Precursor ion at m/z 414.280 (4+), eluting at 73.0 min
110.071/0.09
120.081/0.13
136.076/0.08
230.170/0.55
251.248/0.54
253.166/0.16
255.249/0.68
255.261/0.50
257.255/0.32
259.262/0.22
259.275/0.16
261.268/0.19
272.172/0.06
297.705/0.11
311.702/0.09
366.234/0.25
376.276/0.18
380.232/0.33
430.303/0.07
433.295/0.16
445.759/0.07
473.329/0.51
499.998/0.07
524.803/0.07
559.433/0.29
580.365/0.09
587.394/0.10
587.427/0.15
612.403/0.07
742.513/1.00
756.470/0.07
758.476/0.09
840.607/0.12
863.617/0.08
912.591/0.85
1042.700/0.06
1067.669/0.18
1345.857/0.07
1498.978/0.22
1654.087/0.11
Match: [TMT6plex]-K[TMT6plex]PLDLRPK[TMT6plex]
Reliability: very strong
Modified residues: a TMT 6/10/11-plex tag on the N-terminus, a TMT 6/10/11-plex tag on K1 and a TMT 6/10/11-plex tag on K8; Monoisotopic mass: 1653.0910 Da; Explained intensity: 43%; Bond coverage: 4 of 7; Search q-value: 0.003
Peak assignments:
110.071/0.09 unknown
120.081/0.13 unknown
136.076/0.08 unknown
230.170/0.55 cleaved tag
251.248/0.54 unknown
253.166/0.16 unknown
255.249/0.68 unknown
255.261/0.50 unknown
257.255/0.32 unknown
259.262/0.22 unknown
259.275/0.16 unknown
261.268/0.19 unknown
272.172/0.06 unknown
297.705/0.11 unknown
311.702/0.09 unknown
366.234/0.25 unknown
376.276/0.18 y1+
380.232/0.33 unknown
430.303/0.07 unknown
433.295/0.16 unknown
445.759/0.07 unknown
473.329/0.51 y2+
499.998/0.07 unknown
524.803/0.07 unknown
559.433/0.29 a1+
580.365/0.09 unknown
587.394/0.10 unknown
587.427/0.15 b1+
612.403/0.07 y3-NH3+
742.513/1.00 y4+
756.470/0.07 unknown
758.476/0.09 unknown
840.607/0.12 unknown
863.617/0.08 unknown
912.591/0.85 b4+
1042.700/0.06 unknown
1067.669/0.18 y7+
1345.857/0.07 unknown
1498.978/0.22 unknown
1654.087/0.11 p+

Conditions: This sample is of Cyprinodon variegatus origin. The sample: run type: fraction series; material: liver; sex: male; TMT mix: 5 ethinyl estradiol 100 ng/L pools and 5 solvent control (DMSO) pools; time: 7 days exposure. The enzyme used for digestion was trypsin. Instrument: LTQ Orbitrap Elite.